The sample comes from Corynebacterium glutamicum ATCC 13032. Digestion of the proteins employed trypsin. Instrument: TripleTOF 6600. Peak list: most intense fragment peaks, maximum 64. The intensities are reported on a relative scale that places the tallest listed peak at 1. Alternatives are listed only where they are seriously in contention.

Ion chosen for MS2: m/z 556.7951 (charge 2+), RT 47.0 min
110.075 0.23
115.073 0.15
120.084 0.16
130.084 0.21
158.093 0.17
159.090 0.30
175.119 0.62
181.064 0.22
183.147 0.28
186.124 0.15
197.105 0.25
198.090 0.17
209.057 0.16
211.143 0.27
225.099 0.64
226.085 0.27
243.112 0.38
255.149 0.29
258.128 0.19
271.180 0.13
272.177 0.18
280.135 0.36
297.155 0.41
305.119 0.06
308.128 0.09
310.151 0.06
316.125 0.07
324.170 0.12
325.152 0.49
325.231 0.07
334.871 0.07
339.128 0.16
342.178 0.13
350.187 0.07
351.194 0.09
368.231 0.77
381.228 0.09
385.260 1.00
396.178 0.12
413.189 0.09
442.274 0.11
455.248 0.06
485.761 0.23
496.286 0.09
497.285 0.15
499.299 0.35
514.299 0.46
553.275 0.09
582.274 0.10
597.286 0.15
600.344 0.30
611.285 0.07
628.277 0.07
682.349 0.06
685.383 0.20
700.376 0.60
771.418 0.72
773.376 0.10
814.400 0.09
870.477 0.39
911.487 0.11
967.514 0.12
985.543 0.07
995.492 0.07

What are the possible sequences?
1. QNVAWEPIR | 99%

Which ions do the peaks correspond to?
385.260 y3, 368.231 y3-NH3, 771.418 y6, 225.099 b2-H2O, 175.119 y1, 700.376 y5, 325.152 b3-NH3, 514.299 y4, 870.477 y7, 243.112 b2, 159.090 imm. W, 211.143 int PI, 226.085 b2-NH3, 158.093 y1-NH3, 271.180 y2-NH3, 342.178 b3, 324.170 b3-H2O, 967.514 y8-NH3, 582.274 b5-NH3, 496.286 y4-H2O

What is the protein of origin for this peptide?
Nitrate reductase-like protein NarX (Cgl1186, Q8NR71), residues 236 to 244.